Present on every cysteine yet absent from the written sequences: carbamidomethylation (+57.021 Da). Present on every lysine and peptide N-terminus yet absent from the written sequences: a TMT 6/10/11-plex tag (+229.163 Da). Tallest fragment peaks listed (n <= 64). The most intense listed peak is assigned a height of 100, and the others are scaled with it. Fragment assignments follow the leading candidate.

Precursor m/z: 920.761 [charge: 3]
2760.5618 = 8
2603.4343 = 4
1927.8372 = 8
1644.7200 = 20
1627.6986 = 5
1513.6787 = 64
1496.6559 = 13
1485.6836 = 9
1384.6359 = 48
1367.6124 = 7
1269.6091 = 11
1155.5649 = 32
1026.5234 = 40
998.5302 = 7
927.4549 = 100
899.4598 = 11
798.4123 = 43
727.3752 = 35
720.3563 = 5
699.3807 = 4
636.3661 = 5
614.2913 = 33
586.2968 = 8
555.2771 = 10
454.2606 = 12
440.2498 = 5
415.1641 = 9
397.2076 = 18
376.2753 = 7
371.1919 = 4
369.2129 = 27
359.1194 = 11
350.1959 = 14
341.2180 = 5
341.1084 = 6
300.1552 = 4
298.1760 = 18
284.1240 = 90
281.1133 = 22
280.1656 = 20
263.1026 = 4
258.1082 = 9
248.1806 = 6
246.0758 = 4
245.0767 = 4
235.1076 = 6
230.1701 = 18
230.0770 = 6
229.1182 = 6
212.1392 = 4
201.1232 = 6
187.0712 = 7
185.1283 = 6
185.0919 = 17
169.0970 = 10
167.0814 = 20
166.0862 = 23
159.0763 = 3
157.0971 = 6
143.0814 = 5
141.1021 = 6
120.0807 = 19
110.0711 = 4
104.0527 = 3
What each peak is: y1 at 166.0862, y2 at 281.1133, y7 at 720.3563, b2 at 454.2606, b3 at 614.2913, b4 at 727.3752, b5 at 798.4123, b6 at 927.4549, b7 at 1026.5234, b8 at 1155.5649, b9 at 1269.6091, b10 at 1384.6359, b11 at 1513.6787, b12 at 1644.7200, b15 at 1927.8372, y2-H2O at 263.1026, b10-NH3 at 1367.6124, b11-NH3 at 1496.6559, b12-NH3 at 1627.6986, a3 at 586.2968, a4 at 699.3807, a6 at 899.4598, a7 at 998.5302, a11 at 1485.6836, internal-PA-CO at 141.1021, internal-AA at 143.0814, internal-PS-CO at 157.0971, internal-AD-CO at 159.0763, internal-PS-H2O at 167.0814, internal-PA at 169.0970, internal-PS at 185.0919, internal-IA at 185.1283, internal-AD at 187.0712, internal-SL at 201.1232, internal-EV at 229.1182, internal-ND at 230.0770, internal-DE at 245.0767, internal-AAD at 258.1082, internal-LPS-H2O at 280.1656, internal-PAD at 284.1240, internal-LPS at 298.1760, internal-AEV at 300.1552, internal-END-H2O at 341.1084, internal-END at 359.1194, internal-PSLA at 369.2129, internal-LAAD at 371.1919, internal-PADL at 397.2076, internal-MPAD at 415.1641, internal-PSLAA at 440.2498, internal-PSLAAD at 555.2771, immonium M at 104.0527, immonium H at 110.0711, immonium F at 120.0807, cleaved tag at 230.1701
Rank 1: SHCIAEVENDEMPADLPSLAADF - 0.99
Modified residues: only the fixed ones; Chemical formula: C115[13C]4H183N28[15N]O42S2; Monoisotopic mass: 2759.2621 Da; Cleavages seen: 15 of 22; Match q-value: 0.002; Protein: Albumin (ALB, P02768); Precursor neutral mass: 2759.261 Da; Cleavage: one end was not made by the enzyme; Residues whose order the peaks leave open: S1-H2, P13-D15, P17-A21

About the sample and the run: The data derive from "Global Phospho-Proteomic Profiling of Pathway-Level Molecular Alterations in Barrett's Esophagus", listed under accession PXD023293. The sample comes from Homo sapiens. The protease used was trypsin. Mass spectrometer: Q Exactive HF-X. Fragment peaks have been charge-reduced to 1+ wherever their charge could be determined.